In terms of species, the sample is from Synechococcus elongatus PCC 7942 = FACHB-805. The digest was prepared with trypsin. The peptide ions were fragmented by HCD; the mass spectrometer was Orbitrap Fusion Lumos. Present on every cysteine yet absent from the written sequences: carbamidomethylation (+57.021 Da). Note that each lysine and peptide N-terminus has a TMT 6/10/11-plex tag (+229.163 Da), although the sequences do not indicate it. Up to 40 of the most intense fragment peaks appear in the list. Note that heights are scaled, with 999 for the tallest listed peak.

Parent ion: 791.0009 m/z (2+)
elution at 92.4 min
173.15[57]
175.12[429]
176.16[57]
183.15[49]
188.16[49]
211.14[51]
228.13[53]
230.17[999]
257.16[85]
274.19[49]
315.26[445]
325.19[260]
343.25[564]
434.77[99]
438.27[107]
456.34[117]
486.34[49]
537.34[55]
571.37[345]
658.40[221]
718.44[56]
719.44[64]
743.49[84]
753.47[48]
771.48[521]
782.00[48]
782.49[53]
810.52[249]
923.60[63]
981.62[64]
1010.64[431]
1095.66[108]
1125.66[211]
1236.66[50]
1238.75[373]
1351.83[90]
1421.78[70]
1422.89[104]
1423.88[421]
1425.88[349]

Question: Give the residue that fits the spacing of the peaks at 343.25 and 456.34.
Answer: The distance between the peaks is 113.09, which fits the residue mass of leucine or isoleucine (L/I), 113.08.

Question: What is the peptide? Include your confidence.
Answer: IIDSLPINLVVR
Match probability: 99%
Next best: none in contention

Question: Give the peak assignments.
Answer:
- 175.12: y(1)
- 183.15: internal LP-CO
- 211.14: internal LP
- 228.13: internal IN
- 230.17: cleaved tag
- 257.16: y(2)-NH3
- 274.19: y(2)
- 315.26: a(1)
- 325.19: internal PIN
- 343.25: b(1)
- 438.27: internal LPIN
- 456.34: b(2)
- 486.34: y(4)
- 537.34: internal PINLV
- 571.37: b(3)
- 658.40: b(4)
- 743.49: a(5)
- 753.47: b(5)-H2O
- 771.48: b(5)
- 782.00: parent-H2O^2
- 782.49: parent-NH3^2
- 810.52: y(7)
- 923.60: y(8)
- 981.62: b(7)
- 1010.64: y(9)
- 1095.66: b(8)
- 1125.66: y(10)
- 1238.75: y(11)

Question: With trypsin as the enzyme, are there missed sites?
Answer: Zero.

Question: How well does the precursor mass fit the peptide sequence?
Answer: The expected m/z is 791.0005, making the error +0.5 ppm.